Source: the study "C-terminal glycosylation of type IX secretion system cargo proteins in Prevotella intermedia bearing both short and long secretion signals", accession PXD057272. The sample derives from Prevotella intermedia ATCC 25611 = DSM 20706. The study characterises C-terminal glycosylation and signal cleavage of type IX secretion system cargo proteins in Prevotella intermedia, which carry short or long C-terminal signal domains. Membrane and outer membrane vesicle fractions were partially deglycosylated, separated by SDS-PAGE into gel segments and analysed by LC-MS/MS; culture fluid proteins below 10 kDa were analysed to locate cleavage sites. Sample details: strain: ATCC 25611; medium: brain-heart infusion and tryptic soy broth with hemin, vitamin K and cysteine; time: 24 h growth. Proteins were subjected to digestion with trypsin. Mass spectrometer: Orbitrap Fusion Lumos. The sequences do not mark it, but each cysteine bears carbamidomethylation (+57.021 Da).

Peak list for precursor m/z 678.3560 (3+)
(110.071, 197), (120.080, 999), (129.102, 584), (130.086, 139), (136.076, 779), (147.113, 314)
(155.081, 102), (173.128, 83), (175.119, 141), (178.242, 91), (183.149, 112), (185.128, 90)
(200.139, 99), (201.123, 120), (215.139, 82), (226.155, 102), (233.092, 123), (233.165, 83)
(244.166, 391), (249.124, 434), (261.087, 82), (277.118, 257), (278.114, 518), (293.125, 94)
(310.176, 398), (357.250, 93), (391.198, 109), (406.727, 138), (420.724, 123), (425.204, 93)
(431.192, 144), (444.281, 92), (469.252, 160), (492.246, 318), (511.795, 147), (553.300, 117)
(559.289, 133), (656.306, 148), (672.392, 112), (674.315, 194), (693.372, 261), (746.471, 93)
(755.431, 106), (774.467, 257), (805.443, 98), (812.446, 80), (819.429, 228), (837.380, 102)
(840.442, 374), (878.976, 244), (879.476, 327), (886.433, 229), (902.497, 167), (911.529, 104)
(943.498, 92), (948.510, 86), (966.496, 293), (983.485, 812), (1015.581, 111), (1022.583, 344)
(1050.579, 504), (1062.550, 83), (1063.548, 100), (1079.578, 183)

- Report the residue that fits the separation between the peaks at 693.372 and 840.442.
  The observed gap, 147.070, agrees with the residue mass of phenylalanine (F), 147.068.

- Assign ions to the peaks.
  120.080 (immonium F) | 129.102 (y_1-H2O) | 130.086 (y_1-NH3) | 136.076 (immonium Y) | 147.113 (y_1) | 155.081 (int. PG) | 249.124 (a_2) | 277.118 (b_2) | 310.176 (y_2) | 420.724 (b_6²⁺) | 425.204 (y_3) | 431.192 (int. PGFE) | 469.252 (b_7²⁺) | 492.246 (y_8²⁺) | 553.300 (y_4) | 559.289 (int. PGFEK) | 674.315 (int. PGFEKD) | 693.372 (b_5) | 805.443 (y_13²⁺) | 812.446 (a_6) | 840.442 (b_6) | 878.976 (y_14²⁺) | 879.476 (y_14²⁺ iso1) | 886.433 (y_7) | 943.498 (y_15²⁺) | 983.485 (y_8) | 1022.583 (a_8) | 1050.579 (b_8)

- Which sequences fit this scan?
  - FEFLRFPLPGFEKDYK (prob. 99%)
Further peaks fit a co-eluting peptide: YNLFM[+15.9949]EVSLPK/2 at m/z 678.85, with 244.166 (y_2) | 278.114 (b_2) | 357.250 (y_3) | 391.198 (b_3) | 444.281 (y_4) | 672.392 (y_6) | 819.429 (y_7) | 966.496 (y_8) | 1079.578 (y_9)